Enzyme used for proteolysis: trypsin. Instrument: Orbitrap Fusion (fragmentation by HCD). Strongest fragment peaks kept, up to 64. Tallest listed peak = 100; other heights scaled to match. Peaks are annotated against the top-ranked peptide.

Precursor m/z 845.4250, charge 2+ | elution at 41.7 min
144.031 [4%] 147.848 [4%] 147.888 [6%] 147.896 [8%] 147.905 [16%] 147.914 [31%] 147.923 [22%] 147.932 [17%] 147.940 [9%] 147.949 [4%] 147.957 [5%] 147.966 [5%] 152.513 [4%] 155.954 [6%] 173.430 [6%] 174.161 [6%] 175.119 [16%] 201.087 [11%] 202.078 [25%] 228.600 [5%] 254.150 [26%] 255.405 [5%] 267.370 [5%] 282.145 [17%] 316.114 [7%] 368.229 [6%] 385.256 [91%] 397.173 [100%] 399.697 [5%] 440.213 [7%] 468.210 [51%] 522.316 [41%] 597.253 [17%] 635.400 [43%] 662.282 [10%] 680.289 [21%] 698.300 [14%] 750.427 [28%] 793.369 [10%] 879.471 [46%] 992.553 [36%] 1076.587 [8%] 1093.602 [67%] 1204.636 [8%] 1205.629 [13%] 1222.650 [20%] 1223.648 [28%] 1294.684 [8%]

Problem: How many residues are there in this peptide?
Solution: A total of 15 residues.

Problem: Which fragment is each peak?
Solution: {"y1 +R": 175.12, "y3 +PI": 385.26, "y4 +H": 522.32, "y5 +I": 635.40, "y6 +D": 750.43, "y7 +E": 879.47, "y8 +L": 992.55, "y9 +T": 1093.60, "y10 +E": 1222.65, "b3 +[Gln->pyro-Glu]-QGI": 282.15, "b4 +D": 397.17, "b5 +A": 468.21, "b6 +E": 597.25, "b7 +T": 698.30, "y3-17": 368.23, "y10-18": 1204.64, "y10-17": 1205.63, "b7-18": 680.29, "b8-18": 793.37, "a3": 254.15, "a5": 440.21, "internal AE": 201.09, "internal DAE": 316.11, "y10 M+1": 1223.65}

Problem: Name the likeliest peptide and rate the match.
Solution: [Gln->pyro-Glu]-QGIDAETLEDIHPIR
Est. probability: 99%

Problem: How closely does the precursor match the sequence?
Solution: The calculated value is m/z 845.4258, and the resulting error is -0.9 ppm.

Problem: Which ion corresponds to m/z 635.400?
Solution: You are looking at y5 at m/z 635.400, which corresponds to the last 5 residues (IHPIR), charge 1+.

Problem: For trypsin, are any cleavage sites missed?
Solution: Zero.

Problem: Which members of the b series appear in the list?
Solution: b3, b4, b5, b6 and b7.